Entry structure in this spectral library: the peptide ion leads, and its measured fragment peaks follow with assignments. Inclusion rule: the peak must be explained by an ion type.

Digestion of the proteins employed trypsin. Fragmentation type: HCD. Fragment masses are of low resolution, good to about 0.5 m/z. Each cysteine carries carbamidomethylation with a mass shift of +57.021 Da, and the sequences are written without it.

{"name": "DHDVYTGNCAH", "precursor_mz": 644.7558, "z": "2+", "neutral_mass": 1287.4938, "masses": [136.18,156.11,209.12,210.08,225.10,227.17,235.09,236.10,253.12,350.19,368.15,439.31,449.21,467.23,468.25,483.16,558.25,630.37,659.33,660.38,822.45], "heights": [97,649,80,845,303,255,142,192,999,276,890,59,61,227,79,126,73,60,137,78,71], "ann": ["immonium Y","y1","y2-H2O","y2-NH3","a2","y2","b2-H2O","b2-NH3","b2","b3-H2O","b3","a4","b4-H2O","b4","b4 isotope","y4-H2O","y5","b5","y6","y6 isotope","y7"]}
Est. probability: 99%

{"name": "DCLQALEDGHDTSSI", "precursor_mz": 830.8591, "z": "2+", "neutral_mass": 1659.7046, "masses": [132.13,219.20,248.13,276.14,389.23,517.32,588.30,659.37,716.44,960.58,961.57,1073.68,1074.62,1144.67,1145.69], "heights": [69,105,149,999,225,69,95,145,91,168,64,102,71,177,88], "ann": ["y1","y2","a2","b2","b3","b4","b5","y6","y7","y9","y9 isotope","y10","y10 isotope","y11","y11 isotope"]}
Est. probability: 99%

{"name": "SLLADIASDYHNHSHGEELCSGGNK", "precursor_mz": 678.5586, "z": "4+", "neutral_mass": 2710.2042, "masses": [147.14,173.14,201.20,261.16,300.23,314.25,318.27,375.31,385.29,462.33,622.35,735.49,736.56,913.61,1014.56,1050.06,1050.59,1106.64], "heights": [41,999,651,37,321,72,33,58,48,98,91,61,34,35,62,140,305,36], "ann": ["y1","a2","b2","y2","y3-H2O","b3","y3","y4","b4","y5","y6","y7","y7 isotope","y16++","y18++","y19++","y10","y20++"]}
Est. probability: 99%